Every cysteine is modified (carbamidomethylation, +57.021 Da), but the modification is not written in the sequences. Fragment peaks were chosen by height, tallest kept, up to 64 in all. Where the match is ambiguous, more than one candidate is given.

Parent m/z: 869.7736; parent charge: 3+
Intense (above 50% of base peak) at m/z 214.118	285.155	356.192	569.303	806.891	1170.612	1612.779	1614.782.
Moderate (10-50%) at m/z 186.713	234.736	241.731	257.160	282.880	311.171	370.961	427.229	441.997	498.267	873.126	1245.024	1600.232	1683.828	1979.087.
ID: AAAAAAAAAAAAAAPSEEPEVN(deam)GSKPVSR
Assignment confidence: leaning, 70%
Also possible: none of these (doubtful, 30%)
Annotation: {"1170.612": "y11", "1612.779": "y15", "806.891": "y15^2", "1683.828": "y16", "214.118": "b3", "285.155": "b4", "356.192": "b5", "427.229": "b6", "498.267": "b7", "569.303": "b8", "257.160": "a4", "311.171": "int(AAAP)"}

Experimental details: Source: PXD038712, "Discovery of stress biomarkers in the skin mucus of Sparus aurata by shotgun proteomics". The sample comes from Sparus aurata. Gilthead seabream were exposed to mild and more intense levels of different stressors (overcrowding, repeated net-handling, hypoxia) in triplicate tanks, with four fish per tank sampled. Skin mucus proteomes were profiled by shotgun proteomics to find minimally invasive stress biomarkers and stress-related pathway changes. Experimental condition: material: skin mucus; treatment: hypoxia. Proteolysis: trypsin. Mass spectrometer: Q Exactive.